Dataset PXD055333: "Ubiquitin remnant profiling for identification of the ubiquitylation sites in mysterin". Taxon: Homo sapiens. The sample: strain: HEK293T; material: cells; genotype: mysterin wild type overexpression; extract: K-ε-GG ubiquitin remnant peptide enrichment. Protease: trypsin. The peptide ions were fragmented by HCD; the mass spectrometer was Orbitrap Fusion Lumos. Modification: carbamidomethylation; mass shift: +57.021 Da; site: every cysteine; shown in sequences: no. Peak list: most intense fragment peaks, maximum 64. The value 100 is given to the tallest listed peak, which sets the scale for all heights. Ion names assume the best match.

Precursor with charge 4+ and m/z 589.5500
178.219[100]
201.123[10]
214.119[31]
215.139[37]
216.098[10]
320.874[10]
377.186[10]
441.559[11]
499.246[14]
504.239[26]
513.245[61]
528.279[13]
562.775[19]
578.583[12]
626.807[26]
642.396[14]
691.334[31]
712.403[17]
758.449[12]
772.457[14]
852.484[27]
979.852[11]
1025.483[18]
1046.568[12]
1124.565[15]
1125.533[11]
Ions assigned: b9^2 = 513.245, b12^2 = 691.334, b11^2 = 626.807, b9-H2O^2 = 504.239, b10^2 = 562.775, b9 = 1025.483, b10 = 1124.565, y6 = 772.457, int GK[GG]ID = 528.279
Assignment: ATHYHLSSQVQEMAGK[GG]IDLL
Conf.: fairly high
Modifications: a diglycine remnant of ubiquitin on K16
Chemical formula: C102H163N29O33S
Share of listed intensity explained: 39%
Backbone bonds with an ion: 5 of 19
Protein: E3 ubiquitin-protein ligase RNF213 (RNF213, Q63HN8)
Organism: Homo sapiens
Measured neutral mass: 2354.171 Da
Peptide ends: one end was not made by the enzyme
Order taken from the database: A1-Q9, M13-A14, G15-L20